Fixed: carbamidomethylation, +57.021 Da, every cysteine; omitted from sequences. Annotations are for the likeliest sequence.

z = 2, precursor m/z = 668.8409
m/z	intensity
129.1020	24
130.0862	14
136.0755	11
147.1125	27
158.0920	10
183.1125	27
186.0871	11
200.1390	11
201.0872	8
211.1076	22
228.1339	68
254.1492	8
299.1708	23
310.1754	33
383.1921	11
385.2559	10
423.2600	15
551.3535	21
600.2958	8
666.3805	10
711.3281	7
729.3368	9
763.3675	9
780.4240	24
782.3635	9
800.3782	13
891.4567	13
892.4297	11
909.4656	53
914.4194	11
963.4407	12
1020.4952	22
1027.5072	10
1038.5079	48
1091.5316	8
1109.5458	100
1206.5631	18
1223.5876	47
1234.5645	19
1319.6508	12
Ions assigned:
147.11 y1
310.18 y2
423.26 y3
551.35 y4
666.38 y5
780.42 y6
909.47 y7
1038.51 y8
1109.55 y9
1223.59 y10
228.13 b2
299.17 b3
914.42 b8
1027.51 b9
129.10 y1-H2O
130.09 y1-NH3
891.46 y7-H2O
1020.50 y8-H2O
1091.53 y9-H2O
1206.56 y10-NH3
211.11 b2-NH3
200.14 a2
158.09 int. NA-CO
186.09 int. NA
201.09 int. AE
136.08 imm(Y)
Putative peptide: LNAEENDKLYK [0.99]
PTMs: none
Elemental formula: C58H93N15O21
Theoretical neutral mass: 1335.6670 Da
Cleavages seen: 10 of 10
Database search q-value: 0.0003
Neutral mass: 1335.667 Da

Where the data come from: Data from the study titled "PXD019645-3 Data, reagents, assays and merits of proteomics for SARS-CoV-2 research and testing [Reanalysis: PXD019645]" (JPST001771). Sample conditions: material: cells. The proteins had been digested by trypsin. The mass spectrometer was Orbitrap Fusion Lumos.